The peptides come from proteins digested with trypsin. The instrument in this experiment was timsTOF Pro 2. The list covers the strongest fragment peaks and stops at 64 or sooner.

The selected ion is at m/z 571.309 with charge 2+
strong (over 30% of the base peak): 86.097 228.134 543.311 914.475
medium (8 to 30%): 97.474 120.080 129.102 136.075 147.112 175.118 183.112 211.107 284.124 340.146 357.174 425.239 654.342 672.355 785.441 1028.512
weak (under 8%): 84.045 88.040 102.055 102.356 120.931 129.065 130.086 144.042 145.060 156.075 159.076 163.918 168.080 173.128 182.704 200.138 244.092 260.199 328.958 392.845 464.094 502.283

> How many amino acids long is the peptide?
Peptide length = 10 residues.

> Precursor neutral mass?
1140.603 Da; that is (m/z − 1.00728) times 2.

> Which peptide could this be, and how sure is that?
{"LNEIEPGEIK": "confident"}

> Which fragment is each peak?
* 543.311 = y_5
* 86.097 = imm(L/I)
* 914.475 = y_8
* 228.134 = b_2
* 357.174 = b_3
* 785.441 = y_7
* 654.342 = y_6-H2O
* 672.355 = y_6
* 129.102 = y_1-H2O
* 1028.512 = y_9
* 147.112 = y_1
* 340.146 = b_3-NH3
* 284.124 = internal EPG
* 211.107 = b_2-NH3
* 200.138 = a_2
* 260.199 = y_2
* 244.092 = internal NE
* 102.055 = imm(E)
* 84.045 = imm(E-H2O)
* 130.086 = y_1-NH3

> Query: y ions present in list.
y1, y2, y5, y6, y7, y8 and y9.